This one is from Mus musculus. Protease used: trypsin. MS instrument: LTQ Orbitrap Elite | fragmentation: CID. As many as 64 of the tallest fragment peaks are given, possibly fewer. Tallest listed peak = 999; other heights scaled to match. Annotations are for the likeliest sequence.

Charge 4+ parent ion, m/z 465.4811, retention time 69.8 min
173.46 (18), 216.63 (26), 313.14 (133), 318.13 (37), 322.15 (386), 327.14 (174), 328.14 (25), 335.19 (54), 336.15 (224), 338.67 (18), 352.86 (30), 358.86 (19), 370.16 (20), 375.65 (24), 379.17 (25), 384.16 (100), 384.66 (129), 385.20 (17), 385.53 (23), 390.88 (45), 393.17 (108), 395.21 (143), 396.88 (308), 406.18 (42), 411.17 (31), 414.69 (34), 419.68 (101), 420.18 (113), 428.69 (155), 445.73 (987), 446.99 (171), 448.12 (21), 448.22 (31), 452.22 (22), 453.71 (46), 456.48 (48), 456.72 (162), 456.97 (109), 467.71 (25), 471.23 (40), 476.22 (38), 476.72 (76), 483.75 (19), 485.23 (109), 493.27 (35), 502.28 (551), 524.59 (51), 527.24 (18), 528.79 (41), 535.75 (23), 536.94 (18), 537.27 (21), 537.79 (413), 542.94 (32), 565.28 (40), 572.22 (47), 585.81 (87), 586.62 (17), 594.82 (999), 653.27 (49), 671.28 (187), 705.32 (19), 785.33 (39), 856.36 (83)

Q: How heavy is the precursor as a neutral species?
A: 1857.895 Da, where the mass equals 4 times (m/z − 1.00728).

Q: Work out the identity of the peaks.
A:
216.63  y3 2+
338.67  y5 2+
395.21  y6 2+
445.73  y7 2+
502.28  y8 2+
335.19  y8 3+
537.79  y9 2+
358.86  y9 3+
594.82  y10 2+
396.88  y10 3+
542.94  y14 3+
586.62  y15 3+
572.22  b5
671.28  b6
336.15  b6 2+
785.33  b7
393.17  b7 2+
856.36  b8
428.69  b8 2+
485.23  b9 2+
535.75  b10 2+
493.27  y8-H2O 2+
528.79  y9-H2O 2+
585.81  y10-H2O 2+
653.27  b6-H2O
327.14  b6-H2O 2+
384.16  b7-H2O 2+
384.66  b7-NH3 2+
419.68  b8-H2O 2+
420.18  b8-NH3 2+
476.22  b9-H2O 2+
476.72  b9-NH3 2+
527.24  b10-NH3 2+
705.32  b13-H2O 2+

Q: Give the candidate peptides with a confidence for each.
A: {"TMHDSVNALTLEDEKR": "99%"}

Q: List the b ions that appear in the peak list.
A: b5, b6, b7, b8, b9 and b10.

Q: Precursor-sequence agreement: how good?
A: Theoretical m/z 465.4795; mass error +3.3 ppm.

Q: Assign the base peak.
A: m/z 594.82 = y10 2+; the last 10 residues (NALTLEDEKR), charge 2+.

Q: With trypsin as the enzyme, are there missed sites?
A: 1, C-terminal to K15.